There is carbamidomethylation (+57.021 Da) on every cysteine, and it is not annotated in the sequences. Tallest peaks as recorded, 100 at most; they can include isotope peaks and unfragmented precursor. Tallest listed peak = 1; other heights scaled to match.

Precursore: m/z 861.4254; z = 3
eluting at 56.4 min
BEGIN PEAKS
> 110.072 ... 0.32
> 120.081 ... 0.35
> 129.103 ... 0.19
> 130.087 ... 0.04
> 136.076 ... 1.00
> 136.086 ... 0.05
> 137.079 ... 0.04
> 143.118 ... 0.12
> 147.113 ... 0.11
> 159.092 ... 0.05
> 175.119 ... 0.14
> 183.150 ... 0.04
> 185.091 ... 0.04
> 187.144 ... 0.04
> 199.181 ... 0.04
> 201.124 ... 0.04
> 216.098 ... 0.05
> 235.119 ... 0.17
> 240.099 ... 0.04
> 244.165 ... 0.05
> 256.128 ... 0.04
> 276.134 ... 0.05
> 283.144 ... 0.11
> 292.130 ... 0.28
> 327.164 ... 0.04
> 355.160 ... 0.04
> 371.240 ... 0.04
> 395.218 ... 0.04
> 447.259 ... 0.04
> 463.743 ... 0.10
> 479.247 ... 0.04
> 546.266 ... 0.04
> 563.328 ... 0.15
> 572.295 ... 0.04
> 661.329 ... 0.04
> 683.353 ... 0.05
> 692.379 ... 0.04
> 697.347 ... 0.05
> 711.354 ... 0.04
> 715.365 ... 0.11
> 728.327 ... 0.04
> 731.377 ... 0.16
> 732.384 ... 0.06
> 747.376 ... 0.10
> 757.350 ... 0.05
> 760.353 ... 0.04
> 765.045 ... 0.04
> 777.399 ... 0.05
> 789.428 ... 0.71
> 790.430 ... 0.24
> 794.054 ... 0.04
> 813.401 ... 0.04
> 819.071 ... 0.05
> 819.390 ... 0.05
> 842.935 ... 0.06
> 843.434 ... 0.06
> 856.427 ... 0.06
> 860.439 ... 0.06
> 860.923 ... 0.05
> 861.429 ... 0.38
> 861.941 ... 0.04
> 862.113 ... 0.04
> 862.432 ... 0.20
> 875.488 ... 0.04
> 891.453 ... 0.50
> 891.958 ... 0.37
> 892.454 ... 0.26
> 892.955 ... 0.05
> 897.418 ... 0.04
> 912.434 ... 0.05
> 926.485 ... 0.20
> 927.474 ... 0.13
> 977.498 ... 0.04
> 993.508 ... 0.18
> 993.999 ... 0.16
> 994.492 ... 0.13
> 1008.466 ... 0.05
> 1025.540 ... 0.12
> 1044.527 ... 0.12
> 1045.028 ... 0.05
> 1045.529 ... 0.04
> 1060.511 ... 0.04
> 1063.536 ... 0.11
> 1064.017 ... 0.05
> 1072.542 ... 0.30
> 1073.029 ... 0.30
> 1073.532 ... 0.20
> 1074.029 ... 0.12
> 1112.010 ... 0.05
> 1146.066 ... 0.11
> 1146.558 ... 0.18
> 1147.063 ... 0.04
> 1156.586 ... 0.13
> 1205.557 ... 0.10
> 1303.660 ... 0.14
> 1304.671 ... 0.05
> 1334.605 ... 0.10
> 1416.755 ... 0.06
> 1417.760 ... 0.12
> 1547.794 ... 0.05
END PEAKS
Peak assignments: y1 at 147.113, y2 at 244.165, y4 at 563.328, y5 at 692.379, y6 at 789.428, y6(2+) at 395.218, y7 at 926.485, y7(2+) at 463.743, y8 at 1025.540, y9 at 1156.586, y10 at 1303.660, y11 at 1416.755, y12 at 1547.794, y13(2+) at 842.935, y14(2+) at 891.453, y16(2+) at 993.508, y18(2+) at 1072.542, y19(2+) at 1146.066, b3 at 292.130, b16(2+) at 897.418, y1-H2O at 129.103, y1-NH3 at 130.087, y18-H2O(2+) at 1063.536, y18-NH3(2+) at 1064.017, int(GTG) at 216.098, int(PH) at 235.119, int(PHML) at 479.247, int(PEYR) at 546.266, int(PHMLFM) at 757.350, imm H at 110.072, imm F at 120.081, imm Y at 136.076, imm Y isotope at 137.079, y6 isotope at 790.430, y13(2+) isotope at 843.434, y14(2+) isotope at 891.958, y14(2+) 2nd isotope at 892.454, y14(2+) 3rd isotope at 892.955, y19(2+) isotope at 1146.558, y19(2+) 2nd isotope at 1147.063, y10 isotope at 1304.671
Candidates, best first:
- GAYFGTGFPHMLFMVHPEYRPK (99%)
PTMs: none
Calculated mass: 2581.2399 Da
Mass error: +5.6 ppm
Source protein: Casein kinase II subunit beta (CSNK2B, P67870)
Position in protein: 156-177
Protein's organism: Homo sapiens
Neutral mass: 2581.254 Da
Residues the ladder does not order: G1-Y3, G5-T6, G7-F8, Y19-R20

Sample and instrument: Derived from Homo sapiens. Acquired with HCD fragmentation.